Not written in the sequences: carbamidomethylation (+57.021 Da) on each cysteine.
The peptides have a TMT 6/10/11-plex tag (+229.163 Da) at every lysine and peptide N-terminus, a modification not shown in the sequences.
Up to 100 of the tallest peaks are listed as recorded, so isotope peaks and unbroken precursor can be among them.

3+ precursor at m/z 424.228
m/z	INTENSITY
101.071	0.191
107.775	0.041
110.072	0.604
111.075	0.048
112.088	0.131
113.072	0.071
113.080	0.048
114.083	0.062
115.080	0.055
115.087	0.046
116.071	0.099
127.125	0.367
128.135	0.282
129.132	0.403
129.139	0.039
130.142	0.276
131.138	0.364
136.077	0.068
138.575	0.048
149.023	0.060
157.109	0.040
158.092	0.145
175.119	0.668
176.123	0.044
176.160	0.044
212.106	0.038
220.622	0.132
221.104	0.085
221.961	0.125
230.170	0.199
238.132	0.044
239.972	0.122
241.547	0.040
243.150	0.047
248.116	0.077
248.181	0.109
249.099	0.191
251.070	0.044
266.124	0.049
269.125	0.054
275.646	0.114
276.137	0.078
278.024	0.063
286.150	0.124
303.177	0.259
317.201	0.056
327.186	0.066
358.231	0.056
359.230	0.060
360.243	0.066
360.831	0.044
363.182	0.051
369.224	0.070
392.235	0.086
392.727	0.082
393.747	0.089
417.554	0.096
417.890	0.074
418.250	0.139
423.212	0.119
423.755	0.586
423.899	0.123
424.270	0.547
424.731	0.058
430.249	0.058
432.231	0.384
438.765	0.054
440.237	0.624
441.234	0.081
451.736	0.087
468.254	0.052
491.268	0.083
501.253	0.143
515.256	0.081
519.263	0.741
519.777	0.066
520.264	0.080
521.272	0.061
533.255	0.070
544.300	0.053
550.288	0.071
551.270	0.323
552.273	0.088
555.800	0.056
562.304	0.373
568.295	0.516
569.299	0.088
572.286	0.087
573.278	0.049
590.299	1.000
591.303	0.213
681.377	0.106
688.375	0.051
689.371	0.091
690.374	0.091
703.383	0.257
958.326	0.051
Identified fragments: 175.119 y(1) +R; 303.177 y(2) +Q; 440.237 y(3) +H; 220.622 y(3)++; 568.295 y(4) +Q; 681.377 y(5) +I; 317.201 b(1) +S; 432.231 b(2) +D; 519.263 b(3) +S; 590.299 b(4) +A; 703.383 b(5) +I; 157.109 y(1)-H2O; 158.092 y(1)-NH3; 286.150 y(2)-NH3; 212.106 y(3)-NH3++; 550.288 y(4)-H2O; 551.270 y(4)-NH3; 276.137 y(4)-NH3++; 501.253 b(3)-H2O; 572.286 b(4)-H2O; 491.268 a(3); 562.304 a(4); 238.132 internal QH-CO; 266.124 internal QH; 101.071 imm. Q; 110.072 imm. H; 112.088 imm. R-NH3; 230.170 tag ion; 127.125 reporter ion; 128.135 reporter ion; 129.132 reporter ion; 129.139 reporter ion; 130.142 reporter ion; 131.138 reporter ion; 111.075 imm. H isotope; 176.123 y(1) isotope; 520.264 b(3) isotope; 552.273 y(4)-NH3 isotope; 569.299 y(4) isotope; 591.303 b(4) isotope
ID: SDSAIQHQR (0.99)
PTMs: only the fixed ones | Chemical formula: C49[13C]4H88N17[15N]O18 | Cleavages seen: 8 of 8 | Protein match: DNA repair protein REV1 (REV1, Q4KWZ7) | Protein positions: 36-44 | Taxon: Gallus gallus | Measured neutral mass: 1269.662 Da | Residues whose order the peaks leave open: none

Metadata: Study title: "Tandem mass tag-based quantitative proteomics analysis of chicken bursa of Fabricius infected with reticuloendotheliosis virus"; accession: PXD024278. Taxon: Gallus gallus. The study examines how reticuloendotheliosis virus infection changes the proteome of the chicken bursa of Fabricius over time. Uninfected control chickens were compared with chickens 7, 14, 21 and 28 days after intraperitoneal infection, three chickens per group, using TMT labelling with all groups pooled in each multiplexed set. Sample details: strain: specific-pathogen-free chicken; material: bursa of Fabricius; fraction: 5. The peptides come from proteins digested with trypsin. Instrument and fragmentation method: Q Exactive Plus, HCD.